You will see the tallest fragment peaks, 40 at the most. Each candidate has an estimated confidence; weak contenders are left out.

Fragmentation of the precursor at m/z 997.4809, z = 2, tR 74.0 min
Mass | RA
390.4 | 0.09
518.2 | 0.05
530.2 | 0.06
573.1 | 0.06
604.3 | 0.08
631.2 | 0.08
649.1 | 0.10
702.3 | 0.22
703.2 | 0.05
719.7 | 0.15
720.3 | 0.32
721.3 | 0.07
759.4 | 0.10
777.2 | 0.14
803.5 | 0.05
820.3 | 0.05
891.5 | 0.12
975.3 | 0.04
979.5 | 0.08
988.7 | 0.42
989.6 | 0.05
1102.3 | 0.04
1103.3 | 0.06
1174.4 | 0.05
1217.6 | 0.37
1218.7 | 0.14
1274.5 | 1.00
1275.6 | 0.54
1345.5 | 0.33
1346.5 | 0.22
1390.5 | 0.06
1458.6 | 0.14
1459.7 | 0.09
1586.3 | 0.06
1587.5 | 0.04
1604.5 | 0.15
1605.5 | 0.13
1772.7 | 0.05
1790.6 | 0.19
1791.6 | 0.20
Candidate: GDESFLAGPTQATDTLWGK 0.99
PTMs: none
Elemental formula: C88H132N22O31
Calculated mass: 1992.9429 Da
Intensity explained: 88%
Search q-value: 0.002
Protein match: Formate acetyltransferase (SAMN02745229_02783, A0A1M5ZWD1)
Location: 42-60
Organism: Butyrivibrio fibrisolvens
Termini: one end was not made by the enzyme
Residues the ladder does not order: G1-F5, P9-T10, T13-D14, T15-L16, G18-K19
Fragment ions: 390.4 y3; 518.2 b5-18; 604.3 y5; 631.2 b6-18; 649.1 b6; 702.3 b7-18 or y6-17; 720.3 b7; 721.3 b7 isotope; 759.4 b8-18; 777.2 b8; 820.3 y7; 891.5 y8; 975.3 b10; 988.7 precursor-18^2; 1102.3 y10-18; 1103.3 b11; 1174.4 b12; 1217.6 y11; 1218.7 y11 isotope; 1274.5 y12; 1275.6 y12 isotope; 1345.5 y13; 1346.5 y13 isotope; 1390.5 b14; 1458.6 y14; 1459.7 y14 isotope; 1604.5 b16; 1772.7 b17-18; 1790.6 b17; 1791.6 b17 isotope

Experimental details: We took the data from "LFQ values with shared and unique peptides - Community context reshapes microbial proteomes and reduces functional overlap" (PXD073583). Experimental condition: medium: YCFA medium. Protein digestion was performed with trypsin. Acquired with CID fragmentation. The fragment scans are low resolution (about ±0.5 m/z).